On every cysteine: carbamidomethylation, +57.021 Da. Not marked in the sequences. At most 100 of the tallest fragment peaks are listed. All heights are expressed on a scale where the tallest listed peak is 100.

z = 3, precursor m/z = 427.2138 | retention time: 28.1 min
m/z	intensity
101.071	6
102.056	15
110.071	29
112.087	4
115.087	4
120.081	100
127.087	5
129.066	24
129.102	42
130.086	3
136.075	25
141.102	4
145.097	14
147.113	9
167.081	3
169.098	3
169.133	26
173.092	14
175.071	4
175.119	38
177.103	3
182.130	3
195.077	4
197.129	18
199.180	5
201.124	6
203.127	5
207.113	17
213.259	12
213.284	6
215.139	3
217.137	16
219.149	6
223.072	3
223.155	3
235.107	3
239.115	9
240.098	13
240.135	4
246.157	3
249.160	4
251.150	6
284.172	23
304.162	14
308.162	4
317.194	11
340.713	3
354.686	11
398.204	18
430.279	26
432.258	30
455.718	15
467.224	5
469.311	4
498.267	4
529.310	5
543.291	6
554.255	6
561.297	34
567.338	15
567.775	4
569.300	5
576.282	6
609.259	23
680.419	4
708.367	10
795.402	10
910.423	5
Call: QQLDSFEKER (99%)
Monoisotopic mass: 1278.6204 Da
Precursor error: -0.7 ppm
Explained intensity: 46%
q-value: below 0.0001
Residues the ladder does not order: Q2-L3
Peak annotations:
101.071,a1
102.056,E immonium
112.087,R-NH3 immonium
120.081,F immonium
175.119,y1
207.113,internal SF-CO
235.107,internal SF
239.115,b2-H2O
240.098,b2-NH3
304.162,y2
354.686,y5++
398.204,y6++
432.258,y3
455.718,y7++
467.224,b4-H2O
543.291,y4-H2O
554.255,b5-H2O
561.297,y4
567.775,y9-NH3++
576.282,y9++
708.367,y5
795.402,y6
910.423,y7

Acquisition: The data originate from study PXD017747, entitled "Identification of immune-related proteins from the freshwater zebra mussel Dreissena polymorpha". Source species: Dreissena polymorpha. For digestion, trypsin was used. What were the spectra measured on? Q Exactive HF.